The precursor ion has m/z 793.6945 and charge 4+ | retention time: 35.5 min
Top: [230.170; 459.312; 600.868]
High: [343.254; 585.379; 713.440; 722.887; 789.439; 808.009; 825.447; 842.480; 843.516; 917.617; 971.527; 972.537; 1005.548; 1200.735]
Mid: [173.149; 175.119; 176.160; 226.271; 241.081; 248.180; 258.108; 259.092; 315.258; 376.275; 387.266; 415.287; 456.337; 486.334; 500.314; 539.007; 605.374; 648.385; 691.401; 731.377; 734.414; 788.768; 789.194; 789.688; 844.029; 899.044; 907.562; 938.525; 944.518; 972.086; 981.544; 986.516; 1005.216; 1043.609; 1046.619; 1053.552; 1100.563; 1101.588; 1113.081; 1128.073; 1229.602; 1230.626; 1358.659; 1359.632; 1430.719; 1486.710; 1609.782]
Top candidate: (tmt)-ILEQEEEEEQAGK(tmt)PGEPSK(tmt)K(tmt) (prob. 99%)
Precursor error: +0.2 ppm; Bond coverage: 14 of 19; Organism: Homo sapiens
Fragment assignments: {"376.28": "y1 +K(tmt)", "917.62": "y4 +PSK(tmt)", "459.31": "y4 2+", "1200.74": "y7 +PGE", "600.87": "y7 2+", "808.01": "y9 2+ +GK(tmt)", "539.01": "y9 3+", "907.56": "y11 2+ +QA", "605.37": "y11 3+", "972.09": "y12 2+ +E", "648.39": "y12 3+", "691.40": "y13 3+ +E", "734.41": "y14 3+ +E", "343.25": "b1 +(tmt)-I", "456.34": "b2 +L", "585.38": "b3 +E", "713.44": "b4 +Q", "842.48": "b5 +E", "971.53": "b6 +E", "1100.56": "b7 +E", "1229.60": "b8 +E", "1358.66": "b9 +E", "1486.71": "b10 +Q", "986.52": "b13 2+ +AGK(tmt)", "1128.07": "b16 2+ +PGE", "899.04": "y11-NH3 2+", "825.45": "b5-NH3", "315.26": "a1", "789.19": "prec-H2O 4+", "789.44": "prec-NH3 4+", "241.08": "EE-H2O internal", "258.11": "EQ internal", "259.09": "EE internal", "415.29": "GK(tmt) internal", "230.17": "cleaved tag", "789.69": "prec-NH3 4+ iso1", "972.54": "b6 iso1"}

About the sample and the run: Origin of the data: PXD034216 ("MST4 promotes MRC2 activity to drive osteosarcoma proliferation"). The sample was sourced from Homo sapiens. Sample conditions: strain: SaOS-2; material: osteosarcoma cells; tmt mix: MST4 overexpression and empty vector control, three replicates each. Digested with trypsin. Acquired on Orbitrap Fusion with HCD.